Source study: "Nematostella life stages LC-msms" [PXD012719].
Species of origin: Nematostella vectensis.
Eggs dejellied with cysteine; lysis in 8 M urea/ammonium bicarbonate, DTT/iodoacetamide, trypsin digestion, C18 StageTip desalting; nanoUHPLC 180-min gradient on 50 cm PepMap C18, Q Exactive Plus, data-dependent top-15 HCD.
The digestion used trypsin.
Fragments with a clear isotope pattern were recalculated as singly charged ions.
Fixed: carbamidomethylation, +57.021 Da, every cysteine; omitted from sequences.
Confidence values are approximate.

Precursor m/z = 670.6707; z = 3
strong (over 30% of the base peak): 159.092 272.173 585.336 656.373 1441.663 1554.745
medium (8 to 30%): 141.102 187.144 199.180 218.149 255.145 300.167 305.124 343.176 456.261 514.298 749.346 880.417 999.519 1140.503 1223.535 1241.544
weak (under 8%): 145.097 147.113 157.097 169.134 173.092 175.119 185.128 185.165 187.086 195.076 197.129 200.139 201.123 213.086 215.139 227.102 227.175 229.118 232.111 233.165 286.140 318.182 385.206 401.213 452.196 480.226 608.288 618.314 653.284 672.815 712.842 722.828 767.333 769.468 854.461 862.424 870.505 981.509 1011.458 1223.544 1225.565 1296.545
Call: (carb)-LWILPETDHLMAAEEAK - 90%
Molecular formula: C90H140N22O28S
Precursor mass error: -1.3 ppm
Cleavages seen: 10 of 16
From protein: Reticulocalbin-3 (NEMVEDRAFT_v1g190767, A7SKE6)
Location: 249-265
Protein's organism: Nematostella vectensis
Peak assignments:
1441.663	y13
159.092	imm W
1554.745	y14
343.176	b2
749.346	y7
456.261	b3
218.149	y2
201.123	y2-NH3
618.314	y6
200.139	y2-H2O
147.113	y1
608.288	y11²⁺
157.097	b1
672.815	y12²⁺